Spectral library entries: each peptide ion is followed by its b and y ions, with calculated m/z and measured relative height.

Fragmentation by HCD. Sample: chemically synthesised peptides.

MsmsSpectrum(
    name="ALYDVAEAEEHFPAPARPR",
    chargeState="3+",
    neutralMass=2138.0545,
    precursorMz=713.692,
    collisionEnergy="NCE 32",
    peaks=[(175.119,0.11,"y1"),(185.128,0.26,"b2"),(272.172,0.06,"y2"),(463.219,0.10,"b4"),(524.794,0.08,"y9^2+"),(562.287,0.03,"b5"),(589.315,0.16,"y10^2+"),(596.363,0.04,"y5"),(653.836,0.08,"y11^2+"),(689.355,0.27,"y12^2+"),(753.876,0.27,"y13^2+"),(764.453,0.11,"y7"),(789.395,1.00,"y14^2+"),(838.929,0.44,"y15^2+"),(896.442,0.71,"y16^2+"),(962.447,0.07,"b9"),(977.974,0.86,"y17^2+"),(1034.516,0.04,"y18^2+")]
)

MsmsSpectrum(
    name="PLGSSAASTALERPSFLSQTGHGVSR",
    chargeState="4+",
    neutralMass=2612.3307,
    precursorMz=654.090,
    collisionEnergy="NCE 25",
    peaks=[(175.119,0.04,"y1"),(211.144,0.39,"b2"),(268.166,0.58,"b3"),(278.154,0.05,"y5^2+"),(355.198,0.08,"b4"),(357.188,0.06,"y7^2+"),(418.241,0.03,"y4"),(510.271,0.04,"y14^3+"),(513.267,0.03,"b6"),(555.300,0.08,"y5"),(584.304,0.07,"b7"),(612.321,0.10,"y6"),(621.328,0.06,"b13^2+"),(677.352,0.10,"y19^3+"),(701.031,0.13,"y20^3+"),(713.369,0.09,"y7"),(713.370,0.09,"b15^2+"),(724.710,0.13,"y21^3+"),(732.706,0.03,"b22^3+"),(753.721,0.23,"y22^3+"),(772.384,0.17,"b9"),(782.731,0.09,"y23^3+"),(786.904,0.05,"b16^2+"),(801.739,1.00,"y24^3+"),(843.446,0.08,"b17^2+"),(885.966,0.08,"y16^2+"),(886.963,0.06,"b18^2+"),(921.484,0.08,"y17^2+"),(972.008,0.05,"y18^2+"),(1015.524,0.13,"y19^2+"),(1051.043,0.05,"y20^2+")]
)

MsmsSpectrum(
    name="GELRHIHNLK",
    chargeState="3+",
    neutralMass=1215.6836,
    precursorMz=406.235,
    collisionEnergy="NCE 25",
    peaks=[(147.113,0.45,"y1"),(187.071,0.14,"b2"),(256.153,0.12,"y4^2+"),(297.161,0.14,"b5^2+"),(312.695,0.20,"y5^2+"),(353.703,0.11,"b6^2+"),(374.240,0.12,"y3"),(422.233,0.13,"b7^2+"),(456.257,0.12,"b4"),(459.275,0.05,"y7^2+"),(479.254,1.00,"b8^2+"),(511.299,0.33,"y4"),(515.817,0.50,"y8^2+"),(535.796,0.33,"b9^2+"),(593.315,0.40,"b5"),(624.383,0.04,"y5"),(706.399,0.14,"b6")]
)

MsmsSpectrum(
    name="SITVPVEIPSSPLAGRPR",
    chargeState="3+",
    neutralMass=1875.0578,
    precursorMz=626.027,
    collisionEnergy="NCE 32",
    peaks=[(175.119,0.01,"y1"),(201.123,0.12,"b2"),(272.172,0.02,"y2"),(302.171,0.13,"b3"),(383.738,0.01,"y7^2+"),(401.239,0.01,"b4"),(427.254,0.01,"y8^2+"),(470.770,0.01,"y9^2+"),(485.294,0.01,"y4"),(519.296,0.16,"y10^2+"),(556.331,0.01,"y5"),(575.838,0.11,"y11^2+"),(640.359,0.10,"y12^2+"),(689.894,0.06,"y13^2+"),(738.420,1.00,"y14^2+"),(766.468,0.02,"y7"),(787.954,0.04,"y15^2+"),(838.478,0.14,"y16^2+"),(839.487,0.06,"b8"),(853.500,0.01,"y8"),(940.532,0.01,"y9"),(1037.585,0.09,"y10"),(1150.669,0.01,"y11"),(1279.712,0.01,"y12")]
)

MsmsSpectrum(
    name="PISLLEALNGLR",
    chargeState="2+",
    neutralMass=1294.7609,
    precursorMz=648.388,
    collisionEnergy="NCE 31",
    peaks=[(175.119,0.08,"y1"),(211.144,0.38,"b2"),(298.176,0.27,"b3"),(345.224,0.05,"y3"),(411.260,0.18,"b4"),(459.267,0.10,"y4"),(524.344,0.09,"b5"),(572.352,0.13,"y5"),(643.389,0.26,"y6"),(653.387,0.05,"b6"),(772.431,0.49,"y7"),(885.515,0.41,"y8"),(998.599,0.20,"y9"),(1085.631,1.00,"y10"),(1198.715,0.09,"y11")]
)

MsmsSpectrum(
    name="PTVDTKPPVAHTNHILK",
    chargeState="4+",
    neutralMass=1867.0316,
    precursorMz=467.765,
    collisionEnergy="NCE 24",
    peaks=[(147.113,0.05,"y1"),(187.144,0.01,"y3^2+"),(199.108,0.05,"b2"),(260.197,0.03,"y2"),(298.176,0.01,"b3"),(321.676,0.04,"b6^2+"),(363.219,0.01,"y6^2+"),(370.203,0.04,"b7^2+"),(373.281,0.01,"y3"),(377.221,0.01,"y10^3+"),(381.877,0.02,"b11^3+"),(409.572,0.25,"y11^3+"),(413.203,0.35,"b4"),(415.559,0.01,"b12^3+"),(431.748,0.01,"y7^2+"),(452.270,0.01,"y12^3+"),(453.574,0.01,"b13^3+"),(467.267,0.04,"y8^2+"),(468.263,1.00,"b9^2+"),(485.953,0.33,"y13^3+"),(499.260,0.04,"b14^3+"),(503.782,0.02,"b10^2+"),(510.340,0.01,"y4"),(514.251,0.04,"b5"),(516.801,0.01,"y9^2+"),(524.295,0.02,"y14^3+"),(536.955,0.05,"b15^3+"),(557.318,0.08,"y15^3+"),(565.327,0.12,"y10^2+"),(572.311,0.01,"b11^2+"),(574.649,0.03,"b16^3+"),(591.000,0.09,"y16^3+"),(613.854,0.68,"y11^2+"),(642.346,0.05,"b6"),(677.901,0.01,"y12^2+"),(725.430,0.02,"y6"),(728.425,0.01,"y13^2+"),(739.398,0.01,"b7"),(748.386,0.03,"b14^2+"),(785.939,0.02,"y14^2+"),(804.928,0.01,"b15^2+"),(862.489,0.01,"y7"),(933.526,0.01,"y8")]
)

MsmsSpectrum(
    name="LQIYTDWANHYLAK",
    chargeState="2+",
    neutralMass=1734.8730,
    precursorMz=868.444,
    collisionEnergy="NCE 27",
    peaks=[(147.113,0.07,"y1"),(218.150,0.11,"y2"),(242.150,1.00,"b2"),(331.234,0.09,"y3"),(355.234,0.37,"b3"),(494.297,0.08,"y4"),(518.297,0.06,"b4"),(559.275,0.01,"y9^2+"),(609.799,0.04,"y10^2+"),(619.345,0.02,"b5"),(631.356,0.06,"y5"),(691.330,0.12,"y11^2+"),(703.330,0.02,"b11^2+"),(734.372,0.05,"b6"),(745.399,0.11,"y6"),(747.872,0.43,"y12^2+"),(811.902,0.11,"y13^2+"),(816.436,0.16,"y7"),(920.451,0.01,"b7"),(1002.516,0.21,"y8"),(1117.542,0.18,"y9"),(1218.590,0.36,"y10"),(1242.590,0.03,"b10"),(1381.654,0.37,"y11"),(1405.654,0.03,"b11"),(1494.738,0.21,"y12"),(1518.738,0.04,"b12"),(1589.775,0.03,"b13")]
)

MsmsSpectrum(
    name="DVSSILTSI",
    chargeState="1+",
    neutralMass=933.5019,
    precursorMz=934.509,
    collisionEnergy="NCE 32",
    peaks=[(215.103,1.00,"b2"),(219.134,0.26,"y2"),(302.135,0.21,"b3"),(320.182,0.18,"y3"),(389.167,0.49,"b4"),(502.251,0.38,"b5")]
)

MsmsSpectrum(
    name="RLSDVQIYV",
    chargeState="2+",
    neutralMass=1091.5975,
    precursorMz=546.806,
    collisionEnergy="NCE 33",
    peaks=[(118.086,0.06,"y1"),(281.150,0.35,"y2"),(286.164,0.04,"b5^2+"),(350.193,0.04,"b6^2+"),(406.735,0.01,"b7^2+"),(472.251,0.26,"b4"),(571.320,0.26,"b5"),(699.378,1.00,"b6"),(812.462,0.64,"b7"),(975.526,0.08,"b8")]
)

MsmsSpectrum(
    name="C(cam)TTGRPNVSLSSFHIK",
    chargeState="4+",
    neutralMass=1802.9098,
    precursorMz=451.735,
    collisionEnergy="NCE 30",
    peaks=[(147.113,0.44,"y1"),(199.132,0.05,"y3^2+"),(260.197,0.32,"y2"),(262.086,0.23,"b2"),(272.666,0.05,"y4^2+"),(316.182,0.12,"y5^2+"),(359.698,0.16,"y6^2+"),(394.179,0.18,"b7^2+"),(397.256,0.23,"y3"),(416.240,0.03,"y7^2+"),(443.714,0.32,"b8^2+"),(487.230,0.23,"b9^2+"),(544.324,0.33,"y4"),(587.288,0.04,"b11^2+"),(631.356,0.51,"y5"),(718.388,1.00,"y6"),(721.399,0.14,"y13^2+"),(787.352,0.06,"b7"),(831.472,0.24,"y7"),(918.504,0.13,"y8"),(973.452,0.05,"b9")]
)